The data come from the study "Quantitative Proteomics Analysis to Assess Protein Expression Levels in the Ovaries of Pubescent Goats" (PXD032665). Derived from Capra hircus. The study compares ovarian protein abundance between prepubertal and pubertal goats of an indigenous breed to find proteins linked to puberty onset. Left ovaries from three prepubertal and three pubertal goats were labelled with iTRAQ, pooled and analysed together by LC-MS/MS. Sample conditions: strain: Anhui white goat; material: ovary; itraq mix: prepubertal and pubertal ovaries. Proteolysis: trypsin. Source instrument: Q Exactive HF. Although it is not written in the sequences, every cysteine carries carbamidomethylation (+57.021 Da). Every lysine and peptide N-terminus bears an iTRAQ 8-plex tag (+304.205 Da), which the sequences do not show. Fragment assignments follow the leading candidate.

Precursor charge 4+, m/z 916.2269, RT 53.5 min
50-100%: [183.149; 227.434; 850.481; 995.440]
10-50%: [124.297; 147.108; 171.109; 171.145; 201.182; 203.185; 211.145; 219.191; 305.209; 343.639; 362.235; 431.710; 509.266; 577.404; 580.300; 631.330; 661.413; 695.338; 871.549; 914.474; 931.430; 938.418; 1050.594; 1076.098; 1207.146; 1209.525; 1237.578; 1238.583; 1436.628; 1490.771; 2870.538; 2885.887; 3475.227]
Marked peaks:
  914.474 y8+
  362.235 b1+
  509.266 b2+
  580.300 b3+
  695.338 b4+
  938.418 b6+
  995.440 b7+
  1237.578 b9+
  850.481 y8-CH4SO+
  1050.594 y10-CH4SO+
  661.413 int(IDK)
  871.549 int(PIIDK)
  1238.583 b9+ isotope
Best candidate: GM[Oxidation]ADQDGLEPIIDKPLDDSLPLEM[Oxidation]VGPR
How sure: 90%
Runners-up: none found
Modifications: oxidation on M2 and oxidation on M24; Molecular formula: C144[13C]14H261N39[15N]2O53S2; Calculated monoisotopic mass: 3660.8840 Da; Matched intensity: 39%; Bond coverage: 8 of 27; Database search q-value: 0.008; Protein match: Inter-alpha-trypsin inhibitor heavy chain H1 (A0A8C2SJM5); Species: Capra hircus; Precursor neutral mass: 3660.878 Da; Stretches of unproven order: Q5-D6, L8-E9, P10-L20, P21-R28